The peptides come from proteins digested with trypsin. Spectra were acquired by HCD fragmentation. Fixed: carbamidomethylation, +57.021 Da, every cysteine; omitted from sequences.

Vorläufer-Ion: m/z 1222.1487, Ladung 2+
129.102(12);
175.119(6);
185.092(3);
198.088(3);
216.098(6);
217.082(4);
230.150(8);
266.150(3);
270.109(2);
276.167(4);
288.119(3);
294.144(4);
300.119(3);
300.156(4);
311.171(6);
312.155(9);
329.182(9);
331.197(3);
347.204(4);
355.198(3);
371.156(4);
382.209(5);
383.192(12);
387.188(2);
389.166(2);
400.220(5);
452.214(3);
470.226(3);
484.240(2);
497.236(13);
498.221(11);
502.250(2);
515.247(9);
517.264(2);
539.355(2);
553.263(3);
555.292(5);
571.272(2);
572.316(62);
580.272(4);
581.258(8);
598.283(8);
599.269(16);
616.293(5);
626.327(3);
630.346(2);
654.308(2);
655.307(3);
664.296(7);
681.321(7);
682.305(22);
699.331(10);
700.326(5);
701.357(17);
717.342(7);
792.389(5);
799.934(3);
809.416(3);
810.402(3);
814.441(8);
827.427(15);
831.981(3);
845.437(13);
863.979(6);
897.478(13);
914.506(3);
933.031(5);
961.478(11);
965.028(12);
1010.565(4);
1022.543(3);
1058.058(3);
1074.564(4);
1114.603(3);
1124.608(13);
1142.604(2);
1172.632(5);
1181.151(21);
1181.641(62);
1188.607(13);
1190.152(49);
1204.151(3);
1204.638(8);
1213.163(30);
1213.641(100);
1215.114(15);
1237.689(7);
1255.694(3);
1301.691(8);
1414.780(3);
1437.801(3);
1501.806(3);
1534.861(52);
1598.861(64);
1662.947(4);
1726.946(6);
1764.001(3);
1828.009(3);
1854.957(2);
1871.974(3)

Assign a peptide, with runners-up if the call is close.
- QSLADTTKPSLINIM[+15.9949]IEPQATR: secure

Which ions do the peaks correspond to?
175.119: y1
276.167: y2
347.204: y3
572.316: y5
701.357: y6
814.441: y7
961.478: y8
1074.564: y9
1188.607: y10
1301.691: y11
1414.780: y12
1501.806: y13
1598.861: y14
799.934: y14²⁺
1726.946: y15
863.979: y15²⁺
1828.009: y16
914.506: y16²⁺
965.028: y17²⁺
1022.543: y18²⁺
1058.058: y19²⁺
1114.603: y20²⁺
216.098: b2
329.182: b3
400.220: b4
515.247: b5
616.293: b6
717.342: b7
845.437: b8
1142.604: b11
1255.694: b12
1871.974: b17
555.292: y5-NH3
897.478: y8-CH4SO
1010.565: y9-CH4SO
1124.608: y10-CH4SO
1437.801: y13-CH4SO
1534.861: y14-CH4SO
1662.947: y15-CH4SO
831.981: y15-CH4SO²⁺
1764.001: y16-CH4SO
933.031: y17-CH4SO²⁺
198.088: b2-H2O
311.171: b3-H2O
312.155: b3-NH3
382.209: b4-H2O
383.192: b4-NH3
497.236: b5-H2O
498.221: b5-NH3
598.283: b6-H2O
599.269: b6-NH3
699.331: b7-H2O
827.427: b8-H2O
1237.689: b12-H2O
1854.957: b17-NH3
1190.152: prec-CH4SO²⁺
1213.641: prec-NH3²⁺
185.092: PS internal
217.082: DT internal
230.150: TK internal
270.109: ADT-H2O internal
288.119: ADT internal
300.156: LAD internal
331.197: TTK internal
387.188: SLAD internal
389.166: ADTT internal

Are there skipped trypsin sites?
None present.

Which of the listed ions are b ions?
b2, b3, b4, b5, b6, b7, b8, b11, b12 and b17.